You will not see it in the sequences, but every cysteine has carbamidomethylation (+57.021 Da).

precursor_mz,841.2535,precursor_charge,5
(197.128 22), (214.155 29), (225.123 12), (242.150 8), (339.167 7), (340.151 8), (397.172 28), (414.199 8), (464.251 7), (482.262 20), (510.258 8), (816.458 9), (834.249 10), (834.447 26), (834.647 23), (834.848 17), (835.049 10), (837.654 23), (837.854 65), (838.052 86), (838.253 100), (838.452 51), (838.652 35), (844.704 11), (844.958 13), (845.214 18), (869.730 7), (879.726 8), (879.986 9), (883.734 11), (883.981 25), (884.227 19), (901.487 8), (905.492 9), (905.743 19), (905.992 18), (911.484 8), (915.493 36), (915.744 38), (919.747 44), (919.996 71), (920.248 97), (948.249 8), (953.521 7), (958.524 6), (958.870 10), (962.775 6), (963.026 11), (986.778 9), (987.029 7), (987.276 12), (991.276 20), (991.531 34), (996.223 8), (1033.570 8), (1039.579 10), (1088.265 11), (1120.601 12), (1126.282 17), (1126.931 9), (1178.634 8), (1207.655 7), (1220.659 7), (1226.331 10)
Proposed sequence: QIDGIGSGVNFQLNNQHKFNILILYSTTRKERDRAR (prob. 0.60)
Observed mass: 4201.231 Da
Fragment ions: 214.155 -> a2, 225.123 -> b2-17, 242.150 -> b2, 339.167 -> b3-18, 340.151 -> b3-17, 397.172 -> b4-17, 414.199 -> b4, 510.258 -> b5-17, 837.654 -> precursor-18(5+), 837.854 -> precursor-17(5+), 838.052 -> precursor-17(5+) M+1, 838.253 -> precursor-17(5+) M+2, 838.452 -> precursor-17(5+) M+3, 958.524 -> y23(3+), 996.223 -> y24(3+)

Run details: Organism of origin: Homo sapiens. The protease used was trypsin. Fragmentation was done with HCD.